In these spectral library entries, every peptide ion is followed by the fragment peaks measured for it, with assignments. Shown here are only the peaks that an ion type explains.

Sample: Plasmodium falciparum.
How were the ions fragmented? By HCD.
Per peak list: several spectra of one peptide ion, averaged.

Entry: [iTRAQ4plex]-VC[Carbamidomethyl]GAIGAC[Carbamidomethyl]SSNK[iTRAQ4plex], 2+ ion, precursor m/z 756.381
145.109	23	cleaved tag
244.177	6	b(1)
289.096	6	C[Carbamidomethyl]GA internal
291.215	51	y(1)
388.231	12	y(2)-NH3
404.207	8	b(2)
405.258	21	y(2)
461.230	33	b(3)
492.290	24	y(3)
504.271	24	a(4)
532.267	100	b(4)
561.310	4	y(4)-H2O
579.322	29	y(4)
617.356	12	a(5)
645.351	47	b(5)
702.372	20	b(6)
739.359	28	y(5)
747.374	6	p-H2O^2+
747.868	13	p-NH3^2+
773.411	10	b(7)
810.389	16	y(6)
850.383	5	y(7)-NH3
867.411	71	y(7)
980.494	18	y(8)
1051.533	5	y(9)
1108.549	5	y(10)
1268.577	4	y(11)
Match probability: 99%

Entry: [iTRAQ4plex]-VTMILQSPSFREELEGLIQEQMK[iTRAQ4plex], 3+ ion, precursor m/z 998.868
145.108	20	cleaved tag
216.181	4	a(1)
242.150	4	LQ internal
244.177	10	b(1)
291.214	73	y(1)
327.214	19	b(2)-H2O
345.225	40	b(2)
404.245	18	y(2)-H2O
422.255	63	y(2)
448.271	31	a(3)
458.255	22	b(3)-H2O
476.265	70	b(3)
532.303	17	y(3)-H2O
533.286	43	y(3)-NH3
550.312	26	y(3)
561.354	30	a(4)
589.349	100	b(4)
661.345	13	y(4)-H2O
679.356	33	y(4)
702.434	31	b(5)
789.401	6	y(5)-H2O
790.389	15	y(5)-NH3
807.414	25	y(5)
830.493	14	b(6)
917.523	6	b(7)
920.498	16	y(6)
993.196	6	p-NH3^3+
1039.538	9	y(16)^2+
1090.606	6	y(8)
Match probability: 99%

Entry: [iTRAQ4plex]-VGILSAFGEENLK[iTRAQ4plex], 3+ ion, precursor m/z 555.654
141.066	5	SA-H2O internal
145.108	17	cleaved tag
159.077	9	SA internal
177.102	3	FG-CO internal
187.072	19	GE internal
205.097	8	FG internal
216.182	3	a(1)
226.083	5	EN-H2O internal
241.082	6	EE-H2O internal
244.093	4	EN internal
244.178	6	b(1)
259.093	4	EE internal
291.215	100	y(1)
301.199	17	b(2)
316.114	4	GEE internal
334.140	5	FGE internal
386.289	29	a(3)
404.299	34	y(2)
414.284	56	b(3)
499.373	5	a(4)
501.317	9	y(3)-NH3
518.343	29	y(3)
527.368	34	b(4)
596.390	46	b(5)-H2O
614.401	26	b(5)
629.375	9	y(4)-H2O
630.362	8	y(4)-NH3
647.386	22	y(4)
657.443	5	a(6)
667.427	32	b(6)-H2O
685.438	34	b(6)
758.418	3	y(5)-H2O
776.428	8	y(5)
804.511	3	a(7)
815.439	5	y(6)-H2O
816.426	7	y(6)-NH3
832.509	9	b(7)
833.447	22	y(6)
889.528	10	b(8)
980.518	4	y(7)
1018.569	5	b(9)
Match probability: 99%